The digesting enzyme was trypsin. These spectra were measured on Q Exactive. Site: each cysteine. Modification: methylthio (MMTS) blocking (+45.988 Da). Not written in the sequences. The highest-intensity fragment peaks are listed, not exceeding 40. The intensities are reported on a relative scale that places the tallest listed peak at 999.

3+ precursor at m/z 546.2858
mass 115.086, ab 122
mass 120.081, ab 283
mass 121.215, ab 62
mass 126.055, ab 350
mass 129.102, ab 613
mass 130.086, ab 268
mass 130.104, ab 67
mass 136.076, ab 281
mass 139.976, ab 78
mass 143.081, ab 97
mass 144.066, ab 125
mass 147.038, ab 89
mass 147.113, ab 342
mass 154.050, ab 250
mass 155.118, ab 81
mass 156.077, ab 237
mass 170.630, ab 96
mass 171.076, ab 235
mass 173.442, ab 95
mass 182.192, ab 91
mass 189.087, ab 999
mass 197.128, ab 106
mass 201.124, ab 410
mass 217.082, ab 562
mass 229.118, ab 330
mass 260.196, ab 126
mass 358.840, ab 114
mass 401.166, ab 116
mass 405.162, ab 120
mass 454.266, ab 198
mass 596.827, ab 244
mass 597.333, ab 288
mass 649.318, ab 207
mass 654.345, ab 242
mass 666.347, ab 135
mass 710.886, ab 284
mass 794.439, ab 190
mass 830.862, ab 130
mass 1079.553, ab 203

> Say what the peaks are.
y(1)+	147.113
y(2)+	260.196
y(5)+	666.347
y(6)+	794.439
y(7)++	454.266
y(10)++	596.827
y(11)++	654.345
y(12)++	710.886
b(2)+	217.082
y(1)-H2O+	129.102
y(1)-NH3+	130.086
y(5)-NH3+	649.318
a(2)+	189.087
int. ID-CO	201.124
int. ID	229.118
int. DLGD	401.166
immonium Y	136.076
y(1)-H2O+ isotope	130.104
y(10)++ isotope	597.333

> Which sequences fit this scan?
* SEIDLGDIKQDYLK 0.99

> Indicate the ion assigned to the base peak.
m/z 189.087 is due to a(2)+, that is, the first 2 residues (SE), charge 1+, minus CO.

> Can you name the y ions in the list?
y1, y2, y5, y6, y7, y10, y11 and y12.

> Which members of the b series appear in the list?
b2.

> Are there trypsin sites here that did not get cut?
1 left uncut: after K9.